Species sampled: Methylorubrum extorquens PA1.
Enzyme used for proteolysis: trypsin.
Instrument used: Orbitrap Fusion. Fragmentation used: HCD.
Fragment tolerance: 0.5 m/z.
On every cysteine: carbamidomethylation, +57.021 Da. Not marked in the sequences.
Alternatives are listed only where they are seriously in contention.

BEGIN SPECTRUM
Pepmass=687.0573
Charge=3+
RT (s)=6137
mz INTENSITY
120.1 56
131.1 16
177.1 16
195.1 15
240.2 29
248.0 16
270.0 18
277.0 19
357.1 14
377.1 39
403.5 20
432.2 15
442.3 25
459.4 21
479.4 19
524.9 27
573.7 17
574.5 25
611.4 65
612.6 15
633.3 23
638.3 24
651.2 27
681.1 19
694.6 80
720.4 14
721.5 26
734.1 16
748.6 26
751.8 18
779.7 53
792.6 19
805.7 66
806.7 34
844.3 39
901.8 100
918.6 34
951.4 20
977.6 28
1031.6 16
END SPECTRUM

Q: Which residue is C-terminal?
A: That is arginine (R).

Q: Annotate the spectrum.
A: {"611.4": "y5", "748.6": "y6", "805.7": "y7", "403.5": "y7^2", "918.6": "y8", "1031.6": "y9", "573.7": "y10^2", "638.3": "y11^2", "694.6": "y12^2", "779.7": "y14^2", "844.3": "y15^2", "901.8": "y16^2", "951.4": "y17^2", "240.2": "b3-18", "131.1": "a2", "681.1": "p-18^3", "806.7": "y7+i"}

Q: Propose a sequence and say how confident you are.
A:
1) GTVDEGLLENLLGHPLILR, probability 99%

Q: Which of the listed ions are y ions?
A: y5, y6, y7, y8, y9, y10, y11, y12, y14, y15, y16 and y17.

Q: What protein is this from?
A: Anhydro-N-acetylmuramic acid kinase (anmK, A0AAX3WC04), residues 234 to 252.